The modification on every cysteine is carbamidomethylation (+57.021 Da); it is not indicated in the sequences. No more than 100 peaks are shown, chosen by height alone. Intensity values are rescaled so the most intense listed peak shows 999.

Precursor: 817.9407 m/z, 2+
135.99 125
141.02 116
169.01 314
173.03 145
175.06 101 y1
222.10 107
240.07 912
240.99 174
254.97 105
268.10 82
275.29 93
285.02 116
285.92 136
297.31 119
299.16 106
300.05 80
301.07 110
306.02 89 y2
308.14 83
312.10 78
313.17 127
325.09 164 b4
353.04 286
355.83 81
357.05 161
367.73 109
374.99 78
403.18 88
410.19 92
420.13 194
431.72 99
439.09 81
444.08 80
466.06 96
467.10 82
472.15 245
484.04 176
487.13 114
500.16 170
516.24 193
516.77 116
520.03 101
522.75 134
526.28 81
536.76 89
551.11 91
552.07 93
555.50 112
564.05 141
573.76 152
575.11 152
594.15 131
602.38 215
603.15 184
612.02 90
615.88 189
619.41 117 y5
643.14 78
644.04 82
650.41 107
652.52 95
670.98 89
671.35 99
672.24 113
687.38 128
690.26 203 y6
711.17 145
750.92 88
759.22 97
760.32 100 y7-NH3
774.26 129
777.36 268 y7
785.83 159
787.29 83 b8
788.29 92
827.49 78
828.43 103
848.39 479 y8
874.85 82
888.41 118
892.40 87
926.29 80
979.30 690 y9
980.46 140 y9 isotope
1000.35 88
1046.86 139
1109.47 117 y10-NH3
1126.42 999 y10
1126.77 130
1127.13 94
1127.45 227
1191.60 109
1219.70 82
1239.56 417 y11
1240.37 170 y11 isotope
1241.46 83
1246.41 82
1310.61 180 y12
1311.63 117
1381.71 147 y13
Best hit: GVPAALFMASAISLMR (confident)
Mods: none
Theoretical neutral mass: 1633.8684 Da
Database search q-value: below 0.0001
Observed mass: 1633.867 Da
Residues whose order the peaks leave open: G1-P3, I12-L14

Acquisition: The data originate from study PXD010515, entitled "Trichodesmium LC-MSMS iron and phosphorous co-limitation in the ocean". This one is from Trichodesmium erythraeum IMS101. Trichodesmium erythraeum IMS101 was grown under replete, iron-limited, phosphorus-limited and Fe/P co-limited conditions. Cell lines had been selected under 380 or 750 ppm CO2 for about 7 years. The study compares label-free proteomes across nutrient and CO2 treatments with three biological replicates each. Sample details: strain: IMS101. Enzyme used for proteolysis: trypsin. The experiment used Orbitrap Fusion as its mass spectrometer. Fragment tolerance: 0.5 m/z.